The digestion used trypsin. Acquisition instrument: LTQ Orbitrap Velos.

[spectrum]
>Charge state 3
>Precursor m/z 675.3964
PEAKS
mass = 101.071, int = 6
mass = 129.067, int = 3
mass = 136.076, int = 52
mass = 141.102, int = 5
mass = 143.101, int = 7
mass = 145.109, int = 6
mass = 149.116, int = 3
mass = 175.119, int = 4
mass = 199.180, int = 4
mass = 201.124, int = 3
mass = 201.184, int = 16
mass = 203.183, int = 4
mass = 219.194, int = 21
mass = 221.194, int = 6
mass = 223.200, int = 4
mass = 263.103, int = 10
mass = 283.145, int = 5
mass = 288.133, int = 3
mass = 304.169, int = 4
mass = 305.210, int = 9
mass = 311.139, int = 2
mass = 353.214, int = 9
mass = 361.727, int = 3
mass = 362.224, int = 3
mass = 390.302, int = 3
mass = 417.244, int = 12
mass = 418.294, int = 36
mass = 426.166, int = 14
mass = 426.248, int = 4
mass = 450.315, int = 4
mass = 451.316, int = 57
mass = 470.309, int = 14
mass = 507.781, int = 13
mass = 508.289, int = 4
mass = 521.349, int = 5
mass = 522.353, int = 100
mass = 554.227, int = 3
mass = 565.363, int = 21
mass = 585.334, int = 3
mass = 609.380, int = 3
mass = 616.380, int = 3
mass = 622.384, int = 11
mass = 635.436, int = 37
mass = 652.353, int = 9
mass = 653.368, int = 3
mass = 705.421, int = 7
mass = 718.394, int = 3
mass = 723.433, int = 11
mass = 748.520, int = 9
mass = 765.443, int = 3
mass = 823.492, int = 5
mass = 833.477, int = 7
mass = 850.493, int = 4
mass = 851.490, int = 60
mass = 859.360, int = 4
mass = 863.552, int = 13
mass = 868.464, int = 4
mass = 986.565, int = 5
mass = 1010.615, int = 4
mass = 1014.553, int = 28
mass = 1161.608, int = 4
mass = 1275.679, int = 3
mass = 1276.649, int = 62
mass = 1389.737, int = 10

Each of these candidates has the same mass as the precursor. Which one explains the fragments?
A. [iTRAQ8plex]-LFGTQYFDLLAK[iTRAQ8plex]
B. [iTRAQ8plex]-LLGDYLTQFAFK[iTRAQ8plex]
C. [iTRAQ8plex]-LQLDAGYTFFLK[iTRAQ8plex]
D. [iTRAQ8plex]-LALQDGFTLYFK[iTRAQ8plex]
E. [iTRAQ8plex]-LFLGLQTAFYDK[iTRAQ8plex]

A: [iTRAQ8plex]-LFGTQYFDLLAK[iTRAQ8plex]. How many b and y ions does each candidate match? 14 for A, 2 for B, 2 for C, 2 for D and 3 for E.

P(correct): 99%
Fragment ions:
ion	m/z
imm. Q	101.071
imm. Y	136.076
internal FD	263.103
internal YF-CO	283.145
cleaved tag	305.210
internal YF	311.139
a1+	390.302
b1+	418.294
internal YFD	426.166
y1+	451.316
y2+	522.353
b2+	565.363
b3+	622.384
y3+	635.436
b4-H2O+	705.421
b4+	723.433
y4+	748.520
a5+	823.492
b5-H2O+	833.477
b5+	851.490
y5+	863.552
y6+	1010.615
b6+	1014.553
b8+	1276.649
b9+	1389.737